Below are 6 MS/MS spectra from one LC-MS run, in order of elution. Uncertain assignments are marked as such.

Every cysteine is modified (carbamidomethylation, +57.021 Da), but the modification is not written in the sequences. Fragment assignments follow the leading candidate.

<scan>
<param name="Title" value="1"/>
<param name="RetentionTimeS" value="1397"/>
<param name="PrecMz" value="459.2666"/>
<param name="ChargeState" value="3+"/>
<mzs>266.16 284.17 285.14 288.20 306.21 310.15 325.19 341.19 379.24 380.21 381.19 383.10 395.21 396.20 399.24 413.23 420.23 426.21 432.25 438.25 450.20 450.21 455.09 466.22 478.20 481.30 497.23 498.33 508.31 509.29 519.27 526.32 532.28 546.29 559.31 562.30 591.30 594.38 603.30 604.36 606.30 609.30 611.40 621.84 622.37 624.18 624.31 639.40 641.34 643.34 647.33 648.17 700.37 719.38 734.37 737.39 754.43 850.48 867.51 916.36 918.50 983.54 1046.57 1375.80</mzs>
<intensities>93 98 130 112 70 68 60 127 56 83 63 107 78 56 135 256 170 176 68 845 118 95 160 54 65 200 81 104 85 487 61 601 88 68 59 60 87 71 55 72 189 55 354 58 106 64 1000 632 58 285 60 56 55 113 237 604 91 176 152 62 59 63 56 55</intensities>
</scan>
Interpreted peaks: 284.17 is y2 +HK, 341.19 is y3 +G, 438.25 is y4 +P, 509.29 is y5 +A, 624.31 is y6 +D, 737.39 is y7 +L, 850.48 is y8 +I, 266.16 is b2 +KH, 413.23 is b3 +F, 526.32 is b4 +I, 639.40 is b5 +I, 867.51 is b7 +LD, 420.23 is y4-H2O, 606.30 is y6-H2O, 719.38 is y7-H2O, 395.21 is b3-H2O, 396.20 is b3-NH3, 508.31 is b4-H2O, 622.37 is b5-NH3, 611.40 is a5, 285.14 is internal HF
Interpretation: KHFIILDAPGHK
Estimated probability: 0.99
Mods: none | Observed mass: 1374.778 Da

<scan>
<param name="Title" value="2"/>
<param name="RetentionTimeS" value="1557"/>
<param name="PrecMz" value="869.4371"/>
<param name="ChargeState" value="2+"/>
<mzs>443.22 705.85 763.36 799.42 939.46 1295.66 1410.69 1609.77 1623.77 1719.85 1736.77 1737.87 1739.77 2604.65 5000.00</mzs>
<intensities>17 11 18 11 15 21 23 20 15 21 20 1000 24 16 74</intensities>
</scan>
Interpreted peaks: 939.46 is y7, 1295.66 is y10 +LKD, 1410.69 is y11 +D, 705.85 is y11(2+), 763.36 is y12(2+) +D, 443.22 is b4, 799.42 is b7 +LKD, 1737.87 is precursor
Interpretation: IVDDLKDESEQYRK
Estimated probability: 0.90
Mods: none | Observed mass: 1736.860 Da

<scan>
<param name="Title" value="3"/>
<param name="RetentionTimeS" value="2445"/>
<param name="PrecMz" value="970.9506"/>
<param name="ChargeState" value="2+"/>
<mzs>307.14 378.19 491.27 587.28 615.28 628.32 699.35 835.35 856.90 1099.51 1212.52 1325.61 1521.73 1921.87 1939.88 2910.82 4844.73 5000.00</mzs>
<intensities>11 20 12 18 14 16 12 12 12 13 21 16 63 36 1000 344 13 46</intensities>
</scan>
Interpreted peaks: 307.14 is y2 +CK, 378.19 is y3 +A, 491.27 is y4 +I, 628.32 is y5 +H, 699.35 is y6 +A, 1212.52 is y10, 1325.61 is y11 +L, 1521.73 is y13 +PV
Interpretation: GAGYAPVLDCHTAHIACK
Estimated probability: 0.90
Mods: only the fixed ones | Observed mass: 1939.887 Da

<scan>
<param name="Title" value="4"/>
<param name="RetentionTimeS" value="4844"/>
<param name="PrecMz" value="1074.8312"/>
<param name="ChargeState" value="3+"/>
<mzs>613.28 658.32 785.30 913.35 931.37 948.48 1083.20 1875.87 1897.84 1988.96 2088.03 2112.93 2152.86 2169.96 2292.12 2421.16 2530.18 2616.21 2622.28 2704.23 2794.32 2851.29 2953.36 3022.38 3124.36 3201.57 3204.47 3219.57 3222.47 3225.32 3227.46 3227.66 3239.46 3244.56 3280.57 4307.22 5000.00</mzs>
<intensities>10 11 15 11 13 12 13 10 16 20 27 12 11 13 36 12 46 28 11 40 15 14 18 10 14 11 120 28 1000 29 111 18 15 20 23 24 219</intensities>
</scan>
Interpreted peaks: 948.48 is y9, 1875.87 is y19, 1988.96 is y20 +L, 2088.03 is y21 +V, 2292.12 is y23 +GF, 2421.16 is y24 +E, 3022.38 is y30, 931.37 is b9, 785.30 is b8-NH3, 913.35 is b9-H2O, 1897.84 is b18-H2O, 2112.93 is b21-H2O, 2169.96 is b22-H2O, 3222.47 is precursor
Interpretation: EADNGDSLEGFVLCHSIAGGTGSGMGSNILEK
Estimated probability: 0.60
Not ruled out: none of these (prob. 0.40)
Observed mass: 3221.472 Da

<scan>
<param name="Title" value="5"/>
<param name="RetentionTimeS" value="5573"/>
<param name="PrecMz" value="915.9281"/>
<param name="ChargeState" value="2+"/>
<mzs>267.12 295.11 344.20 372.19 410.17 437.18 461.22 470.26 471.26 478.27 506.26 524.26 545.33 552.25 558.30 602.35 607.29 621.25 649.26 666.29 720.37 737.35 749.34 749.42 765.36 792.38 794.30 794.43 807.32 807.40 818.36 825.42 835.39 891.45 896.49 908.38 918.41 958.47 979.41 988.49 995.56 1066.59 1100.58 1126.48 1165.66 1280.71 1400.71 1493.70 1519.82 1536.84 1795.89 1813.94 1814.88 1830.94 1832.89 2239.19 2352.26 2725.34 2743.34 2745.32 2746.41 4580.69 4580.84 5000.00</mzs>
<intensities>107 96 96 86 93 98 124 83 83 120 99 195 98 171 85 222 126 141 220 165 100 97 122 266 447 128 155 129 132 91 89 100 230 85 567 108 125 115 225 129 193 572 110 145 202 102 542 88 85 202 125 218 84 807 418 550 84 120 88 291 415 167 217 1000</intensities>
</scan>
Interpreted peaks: 461.22 is y4, 621.25 is y5 +C, 807.32 is y6 +W, 908.38 is y7 +T, 979.41 is y8 +A, 1126.48 is y9 +F, 344.20 is b3 +LVM, 558.30 is b5 +VD
Interpretation: LVMVDFFATWCGPCK
Estimated probability: 0.90
Mods: only the fixed ones | Observed mass: 1829.842 Da

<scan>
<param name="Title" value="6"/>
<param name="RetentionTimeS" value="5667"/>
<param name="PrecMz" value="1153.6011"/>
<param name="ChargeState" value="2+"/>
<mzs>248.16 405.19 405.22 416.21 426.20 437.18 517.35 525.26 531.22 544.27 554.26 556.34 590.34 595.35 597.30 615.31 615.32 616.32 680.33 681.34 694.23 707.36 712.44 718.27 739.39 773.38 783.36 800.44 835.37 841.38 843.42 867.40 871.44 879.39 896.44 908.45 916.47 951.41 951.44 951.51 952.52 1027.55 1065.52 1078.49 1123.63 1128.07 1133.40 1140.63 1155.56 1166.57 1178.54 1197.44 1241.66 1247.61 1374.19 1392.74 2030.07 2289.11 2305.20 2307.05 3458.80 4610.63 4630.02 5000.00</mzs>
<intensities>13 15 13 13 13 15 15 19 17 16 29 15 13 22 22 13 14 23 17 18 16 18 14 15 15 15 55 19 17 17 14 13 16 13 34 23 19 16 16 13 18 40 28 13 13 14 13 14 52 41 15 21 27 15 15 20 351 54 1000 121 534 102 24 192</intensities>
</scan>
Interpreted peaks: 405.19 is y3 +EEK, 680.33 is y5 +QF, 1065.52 is y10, 1166.57 is y11 +T, 1392.74 is y13 +II, 2030.07 is y20, 544.27 is b5, 615.31 is b6 +A, 1027.55 is b10, 1140.63 is b11 +I, 1241.66 is b12 +T, 597.30 is b6-H2O, 783.36 is b8-H2O, 896.44 is b9-H2O, 525.26 is internal PIGAGE
Interpretation: EFPIGAGELIITGTGGLQFEEK
Estimated probability: 0.90
Mods: none | Observed mass: 2305.188 Da

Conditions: Species of origin: Adineta vaga. Experimental condition: material: whole animal soluble protein extract. The digest was prepared with trypsin. Instrument used: timsTOF Pro.